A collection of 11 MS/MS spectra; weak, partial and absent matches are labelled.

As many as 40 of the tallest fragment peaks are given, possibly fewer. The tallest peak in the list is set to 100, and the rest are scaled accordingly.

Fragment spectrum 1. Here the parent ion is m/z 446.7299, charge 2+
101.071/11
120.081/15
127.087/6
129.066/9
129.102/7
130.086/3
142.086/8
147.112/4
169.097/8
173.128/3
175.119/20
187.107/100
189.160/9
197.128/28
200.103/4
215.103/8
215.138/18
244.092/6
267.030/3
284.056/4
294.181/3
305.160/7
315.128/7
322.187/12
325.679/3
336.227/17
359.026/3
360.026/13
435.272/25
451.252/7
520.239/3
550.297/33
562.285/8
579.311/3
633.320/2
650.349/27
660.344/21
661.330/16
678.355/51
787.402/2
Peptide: DVQDIFR (prob. 90%)
Peak assignments: 101.071 = immonium Q, 120.081 = immonium F, 175.119 = y1, 187.107 = a2, 215.103 = b2, 244.092 = int QD, 305.160 = y2-NH3, 322.187 = y2, 435.272 = y3, 550.297 = y4, 660.344 = y5-H2O, 661.330 = y5-NH3, 678.355 = y5

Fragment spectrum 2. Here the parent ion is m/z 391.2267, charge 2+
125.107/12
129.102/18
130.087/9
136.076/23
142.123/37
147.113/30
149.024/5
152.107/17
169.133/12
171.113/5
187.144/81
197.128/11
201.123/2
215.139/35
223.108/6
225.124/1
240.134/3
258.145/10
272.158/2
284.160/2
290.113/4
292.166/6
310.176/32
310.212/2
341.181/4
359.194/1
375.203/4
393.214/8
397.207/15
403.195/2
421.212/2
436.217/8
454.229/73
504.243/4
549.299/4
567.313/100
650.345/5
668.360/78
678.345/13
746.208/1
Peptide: LTIGSYK (prob. 98%)
Peak assignments: 129.102 = y1-H2O, 130.087 = y1-NH3, 136.076 = immonium Y, 147.113 = y1, 171.113 = int IG, 187.144 = a2, 197.128 = b2-H2O, 215.139 = b2, 240.134 = int IGS-H2O, 258.145 = int IGS, 272.158 = int TIG, 284.160 = y5^2+, 292.166 = y2-H2O, 310.176 = y2, 310.212 = b3-H2O, 359.194 = int TIGS, 397.207 = y3, 436.217 = y4-H2O, 454.229 = y4, 549.299 = y5-H2O, 567.313 = y5, 650.345 = y6-H2O, 668.360 = y6

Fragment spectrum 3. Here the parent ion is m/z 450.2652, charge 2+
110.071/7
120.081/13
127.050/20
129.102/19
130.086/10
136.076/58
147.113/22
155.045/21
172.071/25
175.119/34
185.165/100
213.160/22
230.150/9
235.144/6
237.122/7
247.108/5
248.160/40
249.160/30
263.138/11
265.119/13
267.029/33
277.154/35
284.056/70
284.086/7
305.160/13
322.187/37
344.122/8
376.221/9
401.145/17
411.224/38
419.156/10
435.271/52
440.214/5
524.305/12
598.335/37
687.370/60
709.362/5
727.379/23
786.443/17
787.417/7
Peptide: IVYLYTK (prob. 95%)
Peak assignments: 129.102 = y1-H2O, 130.086 = y1-NH3, 136.076 = immonium Y, 147.113 = y1, 185.165 = a2, 213.160 = b2, 230.150 = y2-H2O, 235.144 = int VY-CO, 237.122 = int YT-CO, 247.108 = int YT-H2O, 248.160 = y2, 249.160 = int YL-CO, 263.138 = int VY, 265.119 = int YT, 277.154 = int YL, 376.221 = b3, 411.224 = y3, 440.214 = int YLY, 524.305 = y4, 687.370 = y5, 786.443 = y6

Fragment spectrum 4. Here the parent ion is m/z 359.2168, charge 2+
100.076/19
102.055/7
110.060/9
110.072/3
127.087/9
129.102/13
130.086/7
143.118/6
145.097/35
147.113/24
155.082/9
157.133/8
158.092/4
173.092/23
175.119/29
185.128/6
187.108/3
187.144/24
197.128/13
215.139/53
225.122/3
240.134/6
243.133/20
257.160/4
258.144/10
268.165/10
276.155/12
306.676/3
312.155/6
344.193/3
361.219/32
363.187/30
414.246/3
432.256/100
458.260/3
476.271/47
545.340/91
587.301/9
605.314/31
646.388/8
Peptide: ATLASVR (prob. 95%)
Peak assignments: 145.097 = a2, 155.082 = b2-H2O, 157.133 = int LA-CO, 158.092 = y1-NH3, 173.092 = b2, 175.119 = y1, 185.128 = int LA, 187.108 = int SV, 187.144 = int TL-CO, 197.128 = int TL-H2O, 215.139 = int TL, 240.134 = int ASV-H2O, 257.160 = y2-NH3, 258.144 = int ASV, 268.165 = b3-H2O, 344.193 = y3-NH3, 361.219 = y3, 414.246 = y4-H2O, 432.256 = y4, 545.340 = y5, 646.388 = y6

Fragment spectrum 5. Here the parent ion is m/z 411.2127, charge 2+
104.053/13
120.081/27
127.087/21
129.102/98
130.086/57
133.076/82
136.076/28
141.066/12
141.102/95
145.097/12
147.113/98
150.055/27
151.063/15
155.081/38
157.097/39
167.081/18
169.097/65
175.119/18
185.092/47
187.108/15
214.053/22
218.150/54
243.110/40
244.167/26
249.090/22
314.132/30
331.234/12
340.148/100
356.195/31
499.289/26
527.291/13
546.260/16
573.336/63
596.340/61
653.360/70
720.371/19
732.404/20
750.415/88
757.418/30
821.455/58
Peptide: TM[+15.9949]NQIAK (prob. 90%)
Peak assignments: 104.053 = immonium M, 129.102 = y1-H2O, 130.086 = y1-NH3, 147.113 = y1, 185.092 = b2-CH4SO, 218.150 = y2, 249.090 = b2, 331.234 = y3, 356.195 = int NQI, 573.336 = y5, 720.371 = y6

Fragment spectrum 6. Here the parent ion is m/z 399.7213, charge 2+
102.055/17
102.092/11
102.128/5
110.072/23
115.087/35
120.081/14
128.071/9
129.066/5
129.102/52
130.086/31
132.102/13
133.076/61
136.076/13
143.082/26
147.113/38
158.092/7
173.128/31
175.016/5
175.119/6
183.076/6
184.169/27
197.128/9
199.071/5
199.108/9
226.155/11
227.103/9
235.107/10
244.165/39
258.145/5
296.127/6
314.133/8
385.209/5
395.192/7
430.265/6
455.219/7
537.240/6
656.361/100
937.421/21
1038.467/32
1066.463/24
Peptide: AAPESVPK (prob. 75%)
Peak assignments: 102.055 = immonium E, 115.087 = a2, 129.102 = y1-H2O, 130.086 = y1-NH3, 143.082 = b2, 147.113 = y1, 226.155 = y2-H2O, 244.165 = y2, 314.133 = int PES, 430.265 = y4, 656.361 = y6

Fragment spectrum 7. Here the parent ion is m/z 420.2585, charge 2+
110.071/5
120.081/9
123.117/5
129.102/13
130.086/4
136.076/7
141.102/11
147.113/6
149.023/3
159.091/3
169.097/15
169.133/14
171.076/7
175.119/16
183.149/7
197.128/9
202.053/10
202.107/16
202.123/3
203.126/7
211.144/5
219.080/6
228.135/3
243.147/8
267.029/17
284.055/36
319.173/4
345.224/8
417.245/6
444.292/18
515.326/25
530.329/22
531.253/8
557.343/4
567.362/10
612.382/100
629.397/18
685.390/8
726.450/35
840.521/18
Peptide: GGLPAVGLR (prob. 90%)
Peak assignments: 175.119 = y1, 228.135 = b3, 345.224 = y3, 444.292 = y4, 515.326 = y5, 612.382 = y6

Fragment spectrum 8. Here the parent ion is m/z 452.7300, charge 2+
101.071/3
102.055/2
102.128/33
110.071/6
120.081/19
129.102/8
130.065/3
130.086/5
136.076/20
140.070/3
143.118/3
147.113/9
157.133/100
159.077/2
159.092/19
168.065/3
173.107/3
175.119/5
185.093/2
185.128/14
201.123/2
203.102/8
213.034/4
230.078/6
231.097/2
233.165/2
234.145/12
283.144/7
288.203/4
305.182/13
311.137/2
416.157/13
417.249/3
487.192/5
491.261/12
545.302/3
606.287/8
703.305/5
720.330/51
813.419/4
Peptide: AINDWASK (prob. 98%)
Peak assignments: 129.102 = y1-H2O, 130.086 = y1-NH3, 147.113 = y1, 157.133 = a2, 159.077 = int AS, 159.092 = immonium W, 185.128 = b2, 230.078 = int ND, 234.145 = y2, 305.182 = y3, 416.157 = int NDW, 487.192 = int NDWA, 491.261 = y4, 606.287 = y5, 703.305 = y6-NH3, 720.330 = y6

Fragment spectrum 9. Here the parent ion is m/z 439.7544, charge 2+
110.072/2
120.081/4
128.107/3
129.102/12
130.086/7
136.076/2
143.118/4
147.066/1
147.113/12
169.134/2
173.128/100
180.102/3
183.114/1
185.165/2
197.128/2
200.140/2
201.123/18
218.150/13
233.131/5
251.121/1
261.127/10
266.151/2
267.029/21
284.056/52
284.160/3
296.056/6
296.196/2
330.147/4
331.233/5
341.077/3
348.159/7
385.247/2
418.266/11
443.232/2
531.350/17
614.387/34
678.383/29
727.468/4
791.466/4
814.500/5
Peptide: SLM[+15.9949]LSIAK (prob. 99%)
Peak assignments: 129.102 = y1-H2O, 130.086 = y1-NH3, 147.113 = y1, 173.128 = a2, 183.114 = b2-H2O, 200.140 = y2-H2O, 201.123 = b2, 218.150 = y2, 233.131 = int LM[+15.9949]-CO, 261.127 = int LM[+15.9949], 284.160 = b3-CH4SO, 330.147 = b3-H2O, 331.233 = y3, 348.159 = b3, 385.247 = int LSIA, 418.266 = y4, 443.232 = b4-H2O, 531.350 = y5, 614.387 = y6-CH4SO, 678.383 = y6, 727.468 = y7-CH4SO, 791.466 = y7

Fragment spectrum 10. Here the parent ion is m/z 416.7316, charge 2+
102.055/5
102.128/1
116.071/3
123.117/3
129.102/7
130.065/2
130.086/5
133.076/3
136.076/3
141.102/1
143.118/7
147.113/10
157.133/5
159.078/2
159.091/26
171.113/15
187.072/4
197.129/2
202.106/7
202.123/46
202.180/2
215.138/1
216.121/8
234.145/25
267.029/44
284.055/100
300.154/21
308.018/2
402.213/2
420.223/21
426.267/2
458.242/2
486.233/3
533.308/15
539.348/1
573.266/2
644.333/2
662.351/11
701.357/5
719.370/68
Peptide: LGELWSK (prob. 95%)
Peak assignments: 102.055 = immonium E, 129.102 = y1-H2O, 130.086 = y1-NH3, 143.118 = a2, 147.113 = y1, 159.078 = int GE-CO, 159.091 = immonium W, 171.113 = b2, 187.072 = int GE, 234.145 = y2, 300.154 = b3, 402.213 = y3-H2O, 420.223 = y3, 486.233 = int GELW, 533.308 = y4, 662.351 = y5, 701.357 = y6-H2O, 719.370 = y6

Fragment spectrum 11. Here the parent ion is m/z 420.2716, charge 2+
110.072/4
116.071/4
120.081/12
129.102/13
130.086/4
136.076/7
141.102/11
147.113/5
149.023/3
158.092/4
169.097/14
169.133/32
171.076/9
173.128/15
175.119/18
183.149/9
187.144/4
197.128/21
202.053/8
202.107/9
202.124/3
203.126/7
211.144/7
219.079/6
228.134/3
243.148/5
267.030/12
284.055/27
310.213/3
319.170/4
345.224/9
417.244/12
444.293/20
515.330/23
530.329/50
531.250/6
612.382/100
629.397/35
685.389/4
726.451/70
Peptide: IPVIIER (prob. 75%); alternatively LPVILER (prob. 10%)
The I/L forms fit the peaks equally well.
Peak assignments for the first candidate: 158.092 = y1-NH3, 169.133 = int PV-CO, 175.119 = y1, 183.149 = a2, 197.128 = int PV, 211.144 = b2, 310.213 = b3, 417.244 = y3, 530.329 = y4, 629.397 = y5, 726.451 = y6

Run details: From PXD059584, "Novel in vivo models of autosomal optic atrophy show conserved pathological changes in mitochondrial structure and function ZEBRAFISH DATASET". The sample comes from Danio rerio. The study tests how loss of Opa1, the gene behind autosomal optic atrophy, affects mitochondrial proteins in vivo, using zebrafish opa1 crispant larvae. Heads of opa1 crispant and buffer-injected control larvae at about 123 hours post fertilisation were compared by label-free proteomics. The sample: material: larval heads. Digestion was done with trypsin. The mass spectrometer used for acquisition was Q Exactive. Where isotope peaks gave a fragment's charge, it was converted to its singly charged m/z.